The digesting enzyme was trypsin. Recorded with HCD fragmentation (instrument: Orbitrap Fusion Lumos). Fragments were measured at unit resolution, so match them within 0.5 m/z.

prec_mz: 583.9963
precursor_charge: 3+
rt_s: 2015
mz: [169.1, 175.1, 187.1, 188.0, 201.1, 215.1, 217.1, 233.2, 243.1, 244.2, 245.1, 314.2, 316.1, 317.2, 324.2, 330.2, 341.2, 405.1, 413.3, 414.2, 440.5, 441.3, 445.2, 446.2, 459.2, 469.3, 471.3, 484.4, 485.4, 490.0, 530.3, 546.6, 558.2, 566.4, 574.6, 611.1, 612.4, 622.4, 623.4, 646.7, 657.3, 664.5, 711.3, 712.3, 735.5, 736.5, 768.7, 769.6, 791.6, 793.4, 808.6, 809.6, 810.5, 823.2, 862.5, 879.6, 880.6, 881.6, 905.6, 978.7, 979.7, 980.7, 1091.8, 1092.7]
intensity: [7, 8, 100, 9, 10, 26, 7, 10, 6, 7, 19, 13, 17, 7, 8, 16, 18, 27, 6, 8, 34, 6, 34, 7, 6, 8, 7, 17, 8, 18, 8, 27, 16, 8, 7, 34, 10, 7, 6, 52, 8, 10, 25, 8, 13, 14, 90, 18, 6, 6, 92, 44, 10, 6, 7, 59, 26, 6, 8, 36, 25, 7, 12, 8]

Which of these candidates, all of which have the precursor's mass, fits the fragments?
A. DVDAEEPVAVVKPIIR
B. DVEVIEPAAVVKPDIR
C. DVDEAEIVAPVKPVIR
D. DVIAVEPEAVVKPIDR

C, i.e. DVDEAEIVAPVKPVIR. Tally of matched b and y ions: 12 for A, 6 for B, 20 for C and 6 for D.

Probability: 0.99
Annotation:
mz,ion
175.1,y1
484.4,y4
612.4,y5
808.6,y7
405.1,y7^2
879.6,y8
440.5,y8^2
978.7,y9
490.0,y9^2
1091.8,y10
546.6,y10^2
611.1,y11^2
646.7,y12^2
711.3,y13^2
768.7,y14^2
215.1,b2
330.2,b3
459.2,b4
530.3,b5
791.6,y7-NH3
187.1,a2
809.6,y7 isotope
880.6,y8 isotope
979.7,y9 isotope
1092.7,y10 isotope